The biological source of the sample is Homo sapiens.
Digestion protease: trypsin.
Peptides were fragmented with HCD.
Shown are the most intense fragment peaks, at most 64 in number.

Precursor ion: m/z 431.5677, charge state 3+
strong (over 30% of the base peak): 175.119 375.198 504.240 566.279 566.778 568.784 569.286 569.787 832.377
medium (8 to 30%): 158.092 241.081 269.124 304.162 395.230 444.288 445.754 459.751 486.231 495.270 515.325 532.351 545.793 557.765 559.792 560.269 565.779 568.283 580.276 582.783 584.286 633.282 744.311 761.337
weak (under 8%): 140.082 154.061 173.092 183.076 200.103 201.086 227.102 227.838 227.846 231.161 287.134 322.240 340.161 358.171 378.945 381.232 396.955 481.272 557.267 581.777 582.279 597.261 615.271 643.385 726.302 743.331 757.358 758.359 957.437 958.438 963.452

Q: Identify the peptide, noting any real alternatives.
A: {"[+304.2071]-RAQEEAER": "99%"}

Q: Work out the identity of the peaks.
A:
| m/z | ion |
|---|---|
| 158.09 | y1-17 |
| 173.09 | int. EA-28 |
| 175.12 | y1 |
| 183.08 | int. EA-18 |
| 200.10 | int. AQ |
| 201.09 | int. EA |
| 231.16 | b1^2 |
| 287.13 | y2-17 |
| 304.16 | y2 |
| 358.17 | y3-17 |
| 375.20 | y3 |
| 395.23 | b4^2 |
| 459.75 | b5^2 |
| 486.23 | y4-18 |
| 495.27 | b6^2 |
| 504.24 | y4 |
| 515.33 | b2-17 |
| 532.35 | b2 |
| 559.79 | b7^2 |
| 615.27 | y5-18 |
| 633.28 | y5 |
| 643.39 | b3-17 |
| 743.33 | y6-18 |
| 744.31 | y6-17 |
| 761.34 | y6 |
| 832.38 | y7 |